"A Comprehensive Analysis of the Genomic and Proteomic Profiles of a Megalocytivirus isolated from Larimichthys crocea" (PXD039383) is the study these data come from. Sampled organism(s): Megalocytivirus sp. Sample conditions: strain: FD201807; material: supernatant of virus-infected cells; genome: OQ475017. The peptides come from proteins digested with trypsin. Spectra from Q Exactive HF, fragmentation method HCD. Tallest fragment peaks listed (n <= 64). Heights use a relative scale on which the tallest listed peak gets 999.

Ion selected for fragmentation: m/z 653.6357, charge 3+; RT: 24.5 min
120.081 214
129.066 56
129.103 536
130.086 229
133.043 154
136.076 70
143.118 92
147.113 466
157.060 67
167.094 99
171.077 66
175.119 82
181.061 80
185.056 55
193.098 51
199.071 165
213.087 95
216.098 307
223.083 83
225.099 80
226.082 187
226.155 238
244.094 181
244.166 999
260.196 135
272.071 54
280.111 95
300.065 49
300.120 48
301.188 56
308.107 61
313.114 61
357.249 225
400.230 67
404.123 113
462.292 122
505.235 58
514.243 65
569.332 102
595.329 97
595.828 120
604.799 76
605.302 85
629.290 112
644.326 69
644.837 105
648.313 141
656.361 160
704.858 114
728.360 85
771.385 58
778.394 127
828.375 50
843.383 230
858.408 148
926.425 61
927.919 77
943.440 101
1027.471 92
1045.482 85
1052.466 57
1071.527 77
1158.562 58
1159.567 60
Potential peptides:
  NEC(cam)FLSHKD(cam)DSPDLPK, probability 80%
  NEC(cam)FLSHKDD(cam)SPDLPK, probability 5%
These differ only in where the modification sits.
Assigned peaks, taking the likeliest candidate: immonium F 120.08; y1-H2O+ 129.10; y1-NH3+ 130.09; immonium C(cam) 133.04; y1+ 147.11; internal-PD 213.09; a2+ 216.10; internal-SH 225.10; b2-H2O+ 226.08; y2-H2O+ 226.16; b2+ 244.09; y2+ 244.17; internal-C(cam)F-CO 280.11; internal-DSP 300.12; internal-C(cam)F 308.11; y3+ 357.25; b3+ 404.12; y5+ 569.33; y10++ 604.80; y10++ M+1 605.30; y11++ 648.31; y6+ 656.36; y12++ 704.86; y7+ 771.39; y13++ 778.39; y14++ 858.41; y8+ 943.44; y9+ 1071.53